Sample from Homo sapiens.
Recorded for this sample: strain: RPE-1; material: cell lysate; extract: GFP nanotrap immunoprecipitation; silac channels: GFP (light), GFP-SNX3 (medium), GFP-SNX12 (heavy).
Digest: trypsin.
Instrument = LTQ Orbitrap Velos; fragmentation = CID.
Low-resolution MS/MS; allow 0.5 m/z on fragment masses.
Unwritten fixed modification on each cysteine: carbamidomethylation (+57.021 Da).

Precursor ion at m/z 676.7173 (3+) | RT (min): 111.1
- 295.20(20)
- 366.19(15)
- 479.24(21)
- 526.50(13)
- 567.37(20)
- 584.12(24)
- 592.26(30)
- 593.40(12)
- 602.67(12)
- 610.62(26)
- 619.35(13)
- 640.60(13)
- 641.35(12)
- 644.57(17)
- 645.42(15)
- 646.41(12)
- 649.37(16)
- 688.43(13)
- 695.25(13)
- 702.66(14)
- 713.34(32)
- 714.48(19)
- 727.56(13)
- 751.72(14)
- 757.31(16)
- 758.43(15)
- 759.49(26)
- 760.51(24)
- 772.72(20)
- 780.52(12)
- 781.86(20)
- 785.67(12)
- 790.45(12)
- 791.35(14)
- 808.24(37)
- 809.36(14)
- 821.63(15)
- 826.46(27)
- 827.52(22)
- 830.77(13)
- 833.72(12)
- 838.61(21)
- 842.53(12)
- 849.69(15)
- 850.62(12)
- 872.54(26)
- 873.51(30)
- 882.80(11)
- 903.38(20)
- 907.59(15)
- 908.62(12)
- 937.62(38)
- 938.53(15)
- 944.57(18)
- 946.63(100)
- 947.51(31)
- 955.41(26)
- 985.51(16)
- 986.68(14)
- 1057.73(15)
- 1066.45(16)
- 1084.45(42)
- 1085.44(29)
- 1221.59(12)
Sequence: K[Label:13C(6)15N(2)]SEIQTLK[Label:13C(6)15N(2)]EEIEQSLTK[Label:13C(6)15N(2)] (prob. 0.99)
Elemental formula: C68[13C]18H150N16[15N]6O32
Calculated monoisotopic mass: 2027.1212 Da
Precursor mass error: +4.3 ppm
Share of listed intensity explained: 42%
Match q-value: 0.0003
Protein match: E3 ubiquitin/ISG15 ligase TRIM25 (TRIM25, Q14258)
Position in protein: 285-301
Protein's organism: Homo sapiens
Precursor neutral mass: 2027.130 Da
Residues the ladder does not order: Q5-T6, Q13-T16
Marked peaks:
y5 584.12
y6 713.34
y7 826.46
y8 955.41
y9 1084.45
y10^2+ 610.62
y13^2+ 781.86
y14^2+ 838.61
y15^2+ 903.38
y16^2+ 946.63
b6 695.25
b7 808.24
b8 944.57
b16^2+ 937.62
b7-18 790.45
b7-17 791.35
y6 isotope 714.48
b7 isotope 809.36
y9 isotope 1085.44